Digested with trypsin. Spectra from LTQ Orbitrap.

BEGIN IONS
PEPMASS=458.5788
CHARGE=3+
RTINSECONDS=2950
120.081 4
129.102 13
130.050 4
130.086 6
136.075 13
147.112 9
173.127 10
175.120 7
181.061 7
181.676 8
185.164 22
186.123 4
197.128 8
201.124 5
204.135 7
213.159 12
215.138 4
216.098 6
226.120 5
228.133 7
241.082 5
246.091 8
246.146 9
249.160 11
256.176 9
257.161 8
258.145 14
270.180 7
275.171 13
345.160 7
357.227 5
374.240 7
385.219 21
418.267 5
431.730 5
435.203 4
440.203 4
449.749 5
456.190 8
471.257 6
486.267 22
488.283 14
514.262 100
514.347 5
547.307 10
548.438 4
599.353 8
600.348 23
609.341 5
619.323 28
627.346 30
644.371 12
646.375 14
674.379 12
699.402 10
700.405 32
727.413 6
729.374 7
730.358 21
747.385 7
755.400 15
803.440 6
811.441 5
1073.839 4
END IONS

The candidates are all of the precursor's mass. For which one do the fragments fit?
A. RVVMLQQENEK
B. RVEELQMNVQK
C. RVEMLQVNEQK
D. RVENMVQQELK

Answer: B
Ion types: b and y; matched: 2 for A, 11 for B, 4 for C and 4 for D.

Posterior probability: 0.99
Annotated peaks: b4 (514.26) | b5 (627.35) | y5 (619.32) | a4 (486.27) | y6-17 (730.36) | b3 (385.22) | b6 (755.40) | y4 (488.28) | y2-17 (258.15) | y2 (275.17) | y1-18 (129.10) | b2 (256.18) | y1 (147.11) | int. MN (246.09) | y2-18 (257.16) | a5 (599.35) | y3 (374.24) | int. VQ (228.13) | y6 (747.39) | int. MNV (345.16) | y4-17 (471.26) | a6 (727.41) | y1-17 (130.09) | a3 (357.23) | b5-18 (609.34) | b2-17^2+ (120.08)